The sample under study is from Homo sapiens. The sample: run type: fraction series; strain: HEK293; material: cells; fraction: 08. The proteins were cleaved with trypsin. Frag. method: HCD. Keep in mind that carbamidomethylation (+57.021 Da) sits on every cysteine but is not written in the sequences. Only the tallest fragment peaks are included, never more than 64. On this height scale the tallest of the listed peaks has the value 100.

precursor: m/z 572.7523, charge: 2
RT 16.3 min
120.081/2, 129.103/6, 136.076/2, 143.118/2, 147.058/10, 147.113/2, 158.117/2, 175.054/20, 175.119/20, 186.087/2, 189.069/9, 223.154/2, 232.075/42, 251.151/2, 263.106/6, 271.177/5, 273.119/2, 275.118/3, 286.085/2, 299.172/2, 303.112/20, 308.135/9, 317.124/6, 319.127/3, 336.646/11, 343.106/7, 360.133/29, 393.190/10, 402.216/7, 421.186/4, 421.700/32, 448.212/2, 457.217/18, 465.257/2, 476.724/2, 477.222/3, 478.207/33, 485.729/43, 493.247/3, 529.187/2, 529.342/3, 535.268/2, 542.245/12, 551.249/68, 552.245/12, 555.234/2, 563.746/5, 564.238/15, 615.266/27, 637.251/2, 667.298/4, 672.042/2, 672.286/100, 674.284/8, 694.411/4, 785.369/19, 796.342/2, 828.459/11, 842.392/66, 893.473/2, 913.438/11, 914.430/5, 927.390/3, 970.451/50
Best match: [Carbamyl]-MGAGLGHGMDR
Match confidence: 99%
Lower-ranked matches: nothing close
PTMs: carbamylation on the N-terminus
Calculated mass: 1143.4913 Da
Precursor mass error: -1.1 ppm
Bond coverage: 9 of 10
From protein: Heterogeneous nuclear ribonucleoprotein M (HNRNPM, P52272)
Neutral mass: 1143.490 Da
Identified fragments: 175.119 (y1); 421.186 (y3); 478.207 (y4); 615.266 (y5); 308.135 (y5^2+); 672.286 (y6); 336.646 (y6^2+); 785.369 (y7); 393.190 (y7^2+); 842.392 (y8); 421.700 (y8^2+); 913.438 (y9); 457.217 (y9^2+); 970.451 (y10); 485.729 (y10^2+); 175.054 (b1); 232.075 (b2); 303.112 (b3); 360.133 (b4); 667.298 (b7); 273.119 (y2-NH3); 448.212 (y9-H2O^2+); 476.724 (y10-H2O^2+); 147.058 (a1); 275.118 (a3); 563.746 (prec-H2O^2+); 564.238 (prec-NH3^2+); 186.087 (internal GAG); 189.069 (internal GM); 299.172 (internal GAGL); 477.222 (y10-H2O^2+ M+1)